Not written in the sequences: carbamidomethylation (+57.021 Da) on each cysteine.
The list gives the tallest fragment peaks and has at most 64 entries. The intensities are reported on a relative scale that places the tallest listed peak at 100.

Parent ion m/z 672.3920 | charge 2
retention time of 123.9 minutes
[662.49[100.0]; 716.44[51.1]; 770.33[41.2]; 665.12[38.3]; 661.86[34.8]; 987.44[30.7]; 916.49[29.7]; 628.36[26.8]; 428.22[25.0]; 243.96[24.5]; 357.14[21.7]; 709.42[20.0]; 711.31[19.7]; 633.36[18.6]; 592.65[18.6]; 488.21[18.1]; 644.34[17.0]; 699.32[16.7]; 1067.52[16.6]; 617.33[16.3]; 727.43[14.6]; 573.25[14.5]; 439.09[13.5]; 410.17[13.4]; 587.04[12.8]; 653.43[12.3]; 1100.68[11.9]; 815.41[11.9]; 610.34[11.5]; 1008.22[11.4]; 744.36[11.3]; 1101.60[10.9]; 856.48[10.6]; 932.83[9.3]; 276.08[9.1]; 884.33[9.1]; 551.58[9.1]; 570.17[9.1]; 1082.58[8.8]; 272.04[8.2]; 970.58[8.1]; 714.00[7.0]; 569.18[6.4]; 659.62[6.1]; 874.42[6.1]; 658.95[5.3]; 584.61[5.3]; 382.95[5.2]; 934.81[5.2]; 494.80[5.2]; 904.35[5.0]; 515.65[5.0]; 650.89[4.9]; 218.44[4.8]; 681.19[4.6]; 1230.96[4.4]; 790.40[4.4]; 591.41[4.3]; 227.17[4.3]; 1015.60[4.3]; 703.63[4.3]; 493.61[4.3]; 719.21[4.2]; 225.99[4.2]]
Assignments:
y3: 357.14
y4: 488.21
y5: 617.33
y6: 716.44
y7: 815.41
y8: 916.49
y9: 1015.60
b5: 428.22
b7: 628.36
b8: 727.43
b9: 856.48
b10: 987.44
b11: 1100.68
y2-17: 227.17
y6-17: 699.32
b5-18: 410.17
b7-18: 610.34
b8-18: 709.42
b11-18: 1082.58
Match: LGSAVTVVEMLPK (confident)
Modifications: none
Precursor mass error: +12.2 ppm
Intensity explained: 37%
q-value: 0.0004
From protein: Dihydrolipoyl dehydrogenase (dsmv_0071, S7U1U7)
Position in protein: 199-211
Taxon: Desulfococcus multivorans

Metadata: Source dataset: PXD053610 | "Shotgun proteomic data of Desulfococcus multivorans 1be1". The biological source of the sample is Desulfococcus multivorans DSM 2059. Experimental condition: strain: 1be1 (DSM 2059); material: cells; extract: whole-cell lysate, tryptic digest (soluble proteins, shotgun). Proteolytic enzyme: trypsin. Instrument: Bruker Daltonics amaZon series. Fragment masses are of low resolution, good to about 0.5 m/z.